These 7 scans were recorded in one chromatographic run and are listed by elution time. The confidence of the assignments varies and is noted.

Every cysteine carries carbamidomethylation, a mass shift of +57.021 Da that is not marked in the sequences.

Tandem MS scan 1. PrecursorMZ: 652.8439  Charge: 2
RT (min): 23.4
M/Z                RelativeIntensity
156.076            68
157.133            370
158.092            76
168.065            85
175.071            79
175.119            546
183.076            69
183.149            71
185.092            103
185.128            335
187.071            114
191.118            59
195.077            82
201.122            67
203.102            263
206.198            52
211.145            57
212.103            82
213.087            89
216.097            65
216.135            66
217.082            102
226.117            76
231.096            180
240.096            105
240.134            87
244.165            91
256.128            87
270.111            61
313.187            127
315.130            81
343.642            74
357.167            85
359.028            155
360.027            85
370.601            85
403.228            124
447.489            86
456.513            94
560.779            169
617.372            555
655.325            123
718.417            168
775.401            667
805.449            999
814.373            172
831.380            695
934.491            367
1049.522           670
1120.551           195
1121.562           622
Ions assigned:
157.13,a2
158.09,y1-NH3
175.12,y1
185.13,b2
187.07,int AD
217.08,int ES
403.23,y8^2
560.78,y11^2
617.37,y6
718.42,y7
805.45,y8
934.49,y9
1049.52,y10
1120.55,y11
Match: LAADESTGSVAKR (confidence 0.99)
Bond coverage: 7 of 12 | Measured neutral mass: 1303.673 Da

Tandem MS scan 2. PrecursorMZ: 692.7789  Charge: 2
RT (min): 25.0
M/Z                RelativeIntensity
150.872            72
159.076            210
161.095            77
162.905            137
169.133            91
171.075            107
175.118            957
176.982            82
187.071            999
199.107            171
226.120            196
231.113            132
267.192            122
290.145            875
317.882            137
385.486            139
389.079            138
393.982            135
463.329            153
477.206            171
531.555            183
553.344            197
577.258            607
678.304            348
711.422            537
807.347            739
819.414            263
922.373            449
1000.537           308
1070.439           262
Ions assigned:
159.08,a2
175.12,y1
187.07,b2
290.15,y2
577.26,y5
678.30,y6
807.35,y7
922.37,y8
Match: GEEFDETTADDR (confidence 0.99)
Bond coverage: 7 of 11 | Measured neutral mass: 1383.543 Da

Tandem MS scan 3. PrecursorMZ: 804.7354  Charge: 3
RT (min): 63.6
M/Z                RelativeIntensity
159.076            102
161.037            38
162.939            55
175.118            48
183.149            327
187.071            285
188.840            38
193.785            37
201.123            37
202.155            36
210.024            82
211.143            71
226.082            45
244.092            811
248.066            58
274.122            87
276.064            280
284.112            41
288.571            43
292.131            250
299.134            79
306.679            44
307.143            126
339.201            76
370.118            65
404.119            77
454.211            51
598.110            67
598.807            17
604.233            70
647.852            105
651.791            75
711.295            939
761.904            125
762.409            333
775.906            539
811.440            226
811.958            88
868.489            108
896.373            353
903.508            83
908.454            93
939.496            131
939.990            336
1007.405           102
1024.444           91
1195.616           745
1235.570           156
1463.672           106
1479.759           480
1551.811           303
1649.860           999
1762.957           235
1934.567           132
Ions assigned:
244.09,int DGA
274.12,y2-H2O
292.13,y2
647.85,b12^2
775.91,b15^2
939.50,b18^2
1195.62,b11
1479.76,b14
1649.86,b16
1762.96,b17
Match: KPRPTRAEGSDVANAVLDGADCI (confidence 0.90)
Bond coverage: 8 of 22 | Measured neutral mass: 2411.184 Da

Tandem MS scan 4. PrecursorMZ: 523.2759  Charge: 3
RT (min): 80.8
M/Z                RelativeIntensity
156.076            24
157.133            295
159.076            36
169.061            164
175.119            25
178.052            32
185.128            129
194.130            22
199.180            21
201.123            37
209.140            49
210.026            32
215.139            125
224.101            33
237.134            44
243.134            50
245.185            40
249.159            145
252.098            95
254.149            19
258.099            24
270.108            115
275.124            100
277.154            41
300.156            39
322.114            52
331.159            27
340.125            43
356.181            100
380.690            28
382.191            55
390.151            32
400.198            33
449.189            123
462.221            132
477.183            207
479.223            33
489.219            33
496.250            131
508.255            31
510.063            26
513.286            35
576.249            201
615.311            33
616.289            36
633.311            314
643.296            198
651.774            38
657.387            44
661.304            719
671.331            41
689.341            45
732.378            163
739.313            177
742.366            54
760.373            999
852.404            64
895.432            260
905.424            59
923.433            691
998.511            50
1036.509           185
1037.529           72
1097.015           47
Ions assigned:
157.13,a2
159.08,int GT
185.13,b2
201.12,int LS
209.14,int HV-CO
215.14,int TL
237.13,int HV
243.13,int LE
245.19,y2
249.16,int YL-CO
254.15,b3-H2O
275.12,int HH
277.15,int YL
300.16,int LEG
322.11,int SDH-H2O
331.16,b6^2
340.13,int SDH
380.69,b7^2
390.15,int DHH
400.20,int HVY
462.22,b8^2
477.18,int SDHH
489.22,int DHHV
633.31,a6
643.30,b6-H2O
661.30,b6
732.38,a7
742.37,b7-H2O
760.37,b7
905.42,b8-H2O
923.43,b8
Match: ALSDHHVYLEGTLL (confidence 0.85)
Bond coverage: 5 of 13 | Measured neutral mass: 1566.806 Da

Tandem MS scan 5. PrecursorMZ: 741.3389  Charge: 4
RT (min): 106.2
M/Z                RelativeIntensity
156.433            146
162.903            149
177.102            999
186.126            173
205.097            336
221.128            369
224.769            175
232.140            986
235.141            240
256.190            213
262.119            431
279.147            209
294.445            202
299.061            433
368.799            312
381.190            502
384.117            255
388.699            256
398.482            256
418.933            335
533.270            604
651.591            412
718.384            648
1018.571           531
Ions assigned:
177.10,a2
186.13,int GK
205.10,b2
221.13,y6^3
232.14,y2
262.12,b3
533.27,y5
718.38,y7
Match: GFGFVTFENPEDAKDAMAAMN(deam)GKSVDGR (confidence 0.55)
Measured neutral mass: 2961.326 Da

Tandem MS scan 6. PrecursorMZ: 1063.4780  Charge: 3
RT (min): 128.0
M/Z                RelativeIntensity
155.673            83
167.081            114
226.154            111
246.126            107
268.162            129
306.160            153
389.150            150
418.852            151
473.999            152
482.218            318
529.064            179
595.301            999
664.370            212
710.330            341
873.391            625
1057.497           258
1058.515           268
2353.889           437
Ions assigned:
306.16,b3-H2O
389.15,int CID
482.22,y3
595.30,y4
664.37,b6
710.33,y5
873.39,y6
1057.50,y8
Match: SVHQLVENTDETFCIDNEALYDICFR (confidence 0.60)
Measured neutral mass: 3187.412 Da

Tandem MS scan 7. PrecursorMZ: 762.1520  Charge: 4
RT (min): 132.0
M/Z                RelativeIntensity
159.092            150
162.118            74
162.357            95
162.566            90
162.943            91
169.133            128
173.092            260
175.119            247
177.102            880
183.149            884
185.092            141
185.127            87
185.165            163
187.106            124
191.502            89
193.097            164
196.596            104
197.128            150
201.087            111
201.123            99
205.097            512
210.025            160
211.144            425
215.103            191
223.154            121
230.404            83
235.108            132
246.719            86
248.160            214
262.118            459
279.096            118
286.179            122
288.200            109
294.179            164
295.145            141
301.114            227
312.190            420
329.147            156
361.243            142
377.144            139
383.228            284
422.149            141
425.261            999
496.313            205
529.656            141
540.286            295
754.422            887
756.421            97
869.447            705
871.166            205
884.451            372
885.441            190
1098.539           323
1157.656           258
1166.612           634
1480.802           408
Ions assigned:
173.09,int TA
175.12,y1
183.15,a2
185.09,int SP
185.13,int AL
187.11,int VD-CO
201.12,int LS
211.14,b2
215.10,int VD
288.20,y2
294.18,b3-H2O
301.11,int DGQ
312.19,b3
383.23,b4
425.26,y3
496.31,b5
540.29,y4
754.42,y6
869.45,y7
1166.61,y10
Match: PLTALVDGQIFCLHGGLSPSIDTLDHIR (confidence 0.90)
Bond coverage: 11 of 27 | Measured neutral mass: 3044.579 Da

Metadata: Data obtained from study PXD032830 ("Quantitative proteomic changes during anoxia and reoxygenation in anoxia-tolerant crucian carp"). Tissue lysis, acetone precipitation, reduction and alkylation, trypsin digestion, ZipTip C18 cleanup; nano-LC on a 50 cm PepMap C18 column with a Q Exactive, data-dependent top-10 HCD, label-free quantification. Recorded for this sample: organism: Carassius carassius. Digest: trypsin. The experiment used Q Exactive as its mass spectrometer.